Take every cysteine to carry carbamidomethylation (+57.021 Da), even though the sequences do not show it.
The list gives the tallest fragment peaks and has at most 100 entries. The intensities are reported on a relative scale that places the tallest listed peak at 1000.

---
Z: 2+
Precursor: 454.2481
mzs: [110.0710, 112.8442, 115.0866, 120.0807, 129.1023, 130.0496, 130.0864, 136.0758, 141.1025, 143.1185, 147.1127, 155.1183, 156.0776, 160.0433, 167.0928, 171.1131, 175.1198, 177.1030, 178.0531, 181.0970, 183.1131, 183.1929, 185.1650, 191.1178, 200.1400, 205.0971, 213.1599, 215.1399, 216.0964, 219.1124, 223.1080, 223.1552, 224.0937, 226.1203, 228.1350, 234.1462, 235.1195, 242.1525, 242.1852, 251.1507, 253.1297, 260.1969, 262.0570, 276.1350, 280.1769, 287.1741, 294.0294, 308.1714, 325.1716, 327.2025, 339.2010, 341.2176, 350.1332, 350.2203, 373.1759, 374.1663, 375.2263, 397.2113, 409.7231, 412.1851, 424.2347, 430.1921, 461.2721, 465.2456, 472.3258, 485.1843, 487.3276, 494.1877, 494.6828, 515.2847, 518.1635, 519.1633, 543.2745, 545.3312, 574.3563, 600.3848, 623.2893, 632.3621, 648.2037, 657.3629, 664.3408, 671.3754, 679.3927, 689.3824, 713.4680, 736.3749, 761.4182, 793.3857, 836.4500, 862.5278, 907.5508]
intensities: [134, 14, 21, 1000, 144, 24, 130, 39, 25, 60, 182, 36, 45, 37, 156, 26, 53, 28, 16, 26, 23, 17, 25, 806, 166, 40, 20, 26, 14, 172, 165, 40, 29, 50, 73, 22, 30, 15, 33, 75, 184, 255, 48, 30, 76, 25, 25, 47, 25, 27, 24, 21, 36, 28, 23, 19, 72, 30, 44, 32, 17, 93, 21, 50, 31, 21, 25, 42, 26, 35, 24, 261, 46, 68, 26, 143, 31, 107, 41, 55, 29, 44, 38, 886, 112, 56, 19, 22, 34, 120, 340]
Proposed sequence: AFGSGIDIK
Assignment confidence: 0.99
Also possible: none in contention
PTMs: none
Precursor mass error: +0.6 ppm
Explained intensity: 53%
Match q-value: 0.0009
Protein's organism: Homo sapiens
Measured neutral mass: 906.482 Da
Order not shown by the fragments: G5-I6
Identified fragments: 120.08 (immonium F), 689.38 (y7), 191.12 (a2), 260.20 (y2), 147.11 (y1), 219.11 (b2), 129.10 (y1-18), 130.09 (y1-17), 632.36 (y6), 375.23 (y3), 545.33 (y5), 143.12 (int(GI-28)), 308.17 (y6-17^2), 671.38 (y7-18), 409.72 (y8-18^2), 205.10 (int(FG)), 836.45 (y8), 242.19 (y2-18), 276.14 (b3), 177.10 (int(FG-28)), 171.11 (int(GI))

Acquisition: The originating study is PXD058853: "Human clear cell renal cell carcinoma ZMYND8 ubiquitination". Source organism: Homo sapiens. The study asks how the ubiquitin ligase adaptor SPOP modifies ZMYND8 in clear cell renal cell carcinoma and drives mTOR inhibitor resistance. For this dataset, tagged ZMYND8 was co-expressed with ubiquitin and SPOP in 293T cells and immunopurified (anti-HA or anti-Flag) to map ubiquitination sites. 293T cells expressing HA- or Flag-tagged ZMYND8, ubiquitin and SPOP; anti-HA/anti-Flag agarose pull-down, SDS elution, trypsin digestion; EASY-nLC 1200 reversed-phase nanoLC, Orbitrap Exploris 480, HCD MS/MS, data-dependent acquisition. Recorded for this sample: strain: HEK293T; material: cell lysate immunoprecipitate; genotype: overexpression of tagged ZMYND8, ubiquitin and SPOP. Enzyme: trypsin. Note that fragments of known charge are reported as if singly charged.